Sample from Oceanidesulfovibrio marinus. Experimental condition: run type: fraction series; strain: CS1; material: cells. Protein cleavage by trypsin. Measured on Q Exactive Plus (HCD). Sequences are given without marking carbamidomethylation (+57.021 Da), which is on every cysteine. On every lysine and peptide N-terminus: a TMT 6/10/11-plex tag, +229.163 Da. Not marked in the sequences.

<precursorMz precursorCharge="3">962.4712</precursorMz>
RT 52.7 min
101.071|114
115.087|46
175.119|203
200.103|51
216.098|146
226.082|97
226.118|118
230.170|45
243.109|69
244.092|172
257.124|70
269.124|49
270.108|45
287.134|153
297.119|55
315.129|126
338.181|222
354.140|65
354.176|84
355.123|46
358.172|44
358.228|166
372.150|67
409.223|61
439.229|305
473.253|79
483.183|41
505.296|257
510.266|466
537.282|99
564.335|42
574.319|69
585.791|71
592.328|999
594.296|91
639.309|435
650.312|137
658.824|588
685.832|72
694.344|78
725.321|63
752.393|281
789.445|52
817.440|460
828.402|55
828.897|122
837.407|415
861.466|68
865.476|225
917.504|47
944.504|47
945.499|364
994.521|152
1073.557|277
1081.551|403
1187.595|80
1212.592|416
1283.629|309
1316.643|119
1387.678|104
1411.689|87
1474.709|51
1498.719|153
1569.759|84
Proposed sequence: QFSPQQQNEASQAMSELLEATYR
Conf.: firm, 99%
Alternatives: -
Modified residues: only the fixed ones; Calculated monoisotopic mass: 2884.3864 Da; Precursor mass error: +1.9 ppm; Matched intensity: 80%; Observed mass: 2884.392 Da
Annotation:
imm(Q) 101.071
y1 175.119
internal QA 200.103
internal SQ 216.098
internal NE-H2O 226.082
internal PQ 226.118
intact tag 230.170
internal QN 243.109
internal NE 244.092
internal QQ 257.124
internal ASQ-H2O 269.124
internal ASQ 287.134
internal NEA-H2O 297.119
internal NEA 315.129
y2 338.181
internal QNE-H2O 354.140
internal PQQ 354.176
internal ASQA 358.172
b1 358.228
internal QNE 372.150
y3 439.229
b2 505.296
y4 510.266
a3 564.335
b3-H2O 574.319
b3 592.328
y5 639.309
internal PQQQNE 725.321
y6 752.393
a5 789.445
b5 817.440
y7 865.476
a6 917.504
b6 945.499
y8 994.521
b7 1073.557
y9 1081.551
b8 1187.595
y10 1212.592
y11 1283.629
b9 1316.643
b10 1387.678
y12 1411.689
b11 1474.709
y13 1498.719
y14 1569.759